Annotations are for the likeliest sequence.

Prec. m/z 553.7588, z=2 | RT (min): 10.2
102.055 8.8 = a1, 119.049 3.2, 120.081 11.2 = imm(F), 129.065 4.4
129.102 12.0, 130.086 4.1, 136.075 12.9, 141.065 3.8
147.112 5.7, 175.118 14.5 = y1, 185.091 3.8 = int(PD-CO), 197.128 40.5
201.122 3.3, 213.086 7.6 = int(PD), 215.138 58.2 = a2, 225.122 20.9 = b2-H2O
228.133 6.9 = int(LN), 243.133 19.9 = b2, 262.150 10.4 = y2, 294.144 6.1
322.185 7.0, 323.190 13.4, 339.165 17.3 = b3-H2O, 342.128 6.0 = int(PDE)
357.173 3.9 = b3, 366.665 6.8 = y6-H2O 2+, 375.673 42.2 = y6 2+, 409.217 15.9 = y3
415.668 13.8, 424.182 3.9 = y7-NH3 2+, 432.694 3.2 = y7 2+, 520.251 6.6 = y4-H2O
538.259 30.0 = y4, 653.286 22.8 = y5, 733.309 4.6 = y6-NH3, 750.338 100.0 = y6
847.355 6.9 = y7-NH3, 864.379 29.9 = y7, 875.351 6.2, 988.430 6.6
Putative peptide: ELNPDEFSR [99%]
Explained intensity: 76%; Bonds covered: 7 of 8; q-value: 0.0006; From protein: RRM domain-containing protein (DDB_G0289941, Q54GS2); Organism: Dictyostelium discoideum; Observed mass: 1105.503 Da

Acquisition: The study covers Dictyostelium discoideum and Salmonella enterica subsp. enterica serovar Typhimurium str. 14028S. The study asks how the Salmonella Typhimurium effectors SopB and SifA remodel the Salmonella-containing vacuole in the amoeba Dictyostelium discoideum. Fractions enriched in the vacuoles were isolated from amoebae infected with wild-type, sopB or sifA bacteria and analysed by gel-fractionated shotgun proteomics. Sample details: fraction: gel slice 4. Peptides were generated by digestion with trypsin. Instrument = Q Exactive; fragmentation = HCD.